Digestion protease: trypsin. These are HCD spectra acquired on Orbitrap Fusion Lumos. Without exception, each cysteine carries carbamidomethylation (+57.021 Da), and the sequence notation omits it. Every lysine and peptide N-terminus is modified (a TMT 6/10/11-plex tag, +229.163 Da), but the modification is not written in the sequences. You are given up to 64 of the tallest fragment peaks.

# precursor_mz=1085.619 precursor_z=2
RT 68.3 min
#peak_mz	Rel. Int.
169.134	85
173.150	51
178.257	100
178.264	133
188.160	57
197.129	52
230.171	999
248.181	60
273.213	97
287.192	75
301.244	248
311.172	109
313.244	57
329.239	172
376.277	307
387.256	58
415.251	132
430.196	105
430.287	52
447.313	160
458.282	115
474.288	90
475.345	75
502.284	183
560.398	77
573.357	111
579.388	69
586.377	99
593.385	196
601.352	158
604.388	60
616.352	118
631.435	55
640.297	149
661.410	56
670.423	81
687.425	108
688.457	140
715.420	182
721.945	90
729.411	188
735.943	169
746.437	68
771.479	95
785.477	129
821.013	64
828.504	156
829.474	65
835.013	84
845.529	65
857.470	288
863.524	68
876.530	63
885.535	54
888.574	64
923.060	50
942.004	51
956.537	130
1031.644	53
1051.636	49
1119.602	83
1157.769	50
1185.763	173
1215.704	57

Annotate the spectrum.
m/z 376.277: y1
m/z 447.313: y2
m/z 560.398: y3
m/z 631.435: y4
m/z 688.457: y5
m/z 888.574: y7
m/z 1051.636: y8
m/z 287.192: b1
m/z 415.251: b2
m/z 502.284: b3
m/z 601.352: b4
m/z 729.411: b5
m/z 857.470: b6
m/z 956.537: b7
m/z 1119.602: b8
m/z 430.287: y2-17
m/z 387.256: a2
m/z 474.288: a3
m/z 573.357: a4
m/z 829.474: a6
m/z 230.171: tag ion

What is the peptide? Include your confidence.
- GQSVQQVYYSIGALAK | 0.99

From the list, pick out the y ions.
y1, y2, y3, y4, y5, y7 and y8.

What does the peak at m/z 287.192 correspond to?
That peak, m/z 287.192, is b1: the first residue (G), charge 1+.

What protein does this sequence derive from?
Myosin-6 (LOC100770130, A0A9J7KBY1), residues 414 to 429; it is shared, with other genes numbering 1.

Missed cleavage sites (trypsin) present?
No site was missed.